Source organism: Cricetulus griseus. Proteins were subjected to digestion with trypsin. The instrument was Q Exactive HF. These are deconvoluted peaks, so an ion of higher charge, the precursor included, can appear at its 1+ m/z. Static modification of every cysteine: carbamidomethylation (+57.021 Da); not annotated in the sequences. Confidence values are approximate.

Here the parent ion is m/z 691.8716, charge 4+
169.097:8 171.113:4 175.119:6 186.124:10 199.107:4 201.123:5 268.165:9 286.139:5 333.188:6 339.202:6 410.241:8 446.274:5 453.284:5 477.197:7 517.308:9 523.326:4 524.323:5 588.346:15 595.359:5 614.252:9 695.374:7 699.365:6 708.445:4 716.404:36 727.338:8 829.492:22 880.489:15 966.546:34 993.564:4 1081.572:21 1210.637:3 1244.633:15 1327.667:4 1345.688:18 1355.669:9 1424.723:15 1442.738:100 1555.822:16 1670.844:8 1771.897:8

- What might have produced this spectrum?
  {"GKPAVAALGDLTDLPTYDHIQAALASR": "confident"}

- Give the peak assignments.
  - 175.12: y1
- 333.19: y3
- 446.27: y4
- 517.31: y5
- 588.35: y6
- 716.40: y7
- 829.49: y8
- 966.55: y9
- 1081.57: y10
- 1244.63: y11
- 1345.69: y12
- 1442.74: y13
- 1555.82: y14
- 1670.84: y15
- 1771.90: y16
- 186.12: b2
- 453.28: b5
- 524.32: b6
- 595.36: b7
- 708.45: b8
- 880.49: b10
- 993.56: b11
- 1327.67: y12-18
- 1424.72: y13-18
- 169.10: b2-17
- 171.11: AV internal
- 199.11: PT internal
- 268.17: PAV internal
- 286.14: LGD internal
- 339.20: PAVA internal
- 410.24: PAVAA internal
- 477.20: PTYD internal
- 523.33: PAVAAL internal
- 614.25: PTYDH internal
- 727.34: PTYDHI internal

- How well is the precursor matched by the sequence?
  Theory gives m/z 691.8712; the error is then +0.6 ppm.

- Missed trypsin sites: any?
  Missed sites: 0.

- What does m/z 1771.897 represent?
  m/z 1771.897 is y16: the last 16 residues (TDLPTYDHIQAALASR), charge 1+.